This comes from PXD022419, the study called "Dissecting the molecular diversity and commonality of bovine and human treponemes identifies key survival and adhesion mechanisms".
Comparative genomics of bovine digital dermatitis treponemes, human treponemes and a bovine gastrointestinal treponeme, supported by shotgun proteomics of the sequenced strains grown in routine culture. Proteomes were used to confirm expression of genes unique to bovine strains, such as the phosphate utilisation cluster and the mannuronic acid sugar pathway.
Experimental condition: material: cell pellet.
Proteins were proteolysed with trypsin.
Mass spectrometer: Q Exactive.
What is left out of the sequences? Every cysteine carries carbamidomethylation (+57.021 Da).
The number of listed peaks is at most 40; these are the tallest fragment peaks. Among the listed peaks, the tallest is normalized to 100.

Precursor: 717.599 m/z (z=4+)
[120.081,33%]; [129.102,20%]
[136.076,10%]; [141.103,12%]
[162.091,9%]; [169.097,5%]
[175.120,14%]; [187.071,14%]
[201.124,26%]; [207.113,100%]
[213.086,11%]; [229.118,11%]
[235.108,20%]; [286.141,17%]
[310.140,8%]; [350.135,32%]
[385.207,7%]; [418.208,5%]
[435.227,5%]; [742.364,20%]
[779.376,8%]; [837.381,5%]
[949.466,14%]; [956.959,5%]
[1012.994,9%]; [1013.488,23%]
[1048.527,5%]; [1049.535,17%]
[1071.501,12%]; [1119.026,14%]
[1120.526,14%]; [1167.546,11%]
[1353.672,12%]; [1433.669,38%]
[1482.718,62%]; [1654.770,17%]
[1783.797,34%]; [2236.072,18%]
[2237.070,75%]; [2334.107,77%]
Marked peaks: {"y1 +R": 175.120, "y3 +PY": 435.227, "y10": 1353.672, "y11 +E": 1482.718, "y13 +GD": 1654.770, "y14 +E": 1783.797, "y16(2+) +LK": 1012.994, "y18 +PD": 2237.070, "y18(2+)": 1119.026, "y19 +P": 2334.107, "y19(2+)": 1167.546, "b2 +SF": 235.108, "b3 +D": 350.135, "y3-NH3": 418.208, "a2": 207.113, "int(AP-CO)": 141.103, "int(AP)": 169.097, "int(EG)": 187.071, "int(DI-CO)": 201.124, "int(PD)": 213.086, "int(DI)": 229.118, "int(PPD)": 310.140, "immonium F": 120.081, "immonium Y": 136.076}
Candidates, best first: {"SFDIAPPDLKEGDERCPYLQTPYR": "high"}
PTMs: only the fixed ones | Theoretical neutral mass: 2866.3596 Da | Explained intensity: 73% | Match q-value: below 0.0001 | Source protein: 2,3-bisphosphoglycerate-dependent phosphoglycerate mutase (gpmA, A0A0B7GTS8) | Location: 115-138 | Stretches of unproven order: S1-F2, I4-A5, P7-D8, L9-K10, G12-D13, R15-T21, P22-Y23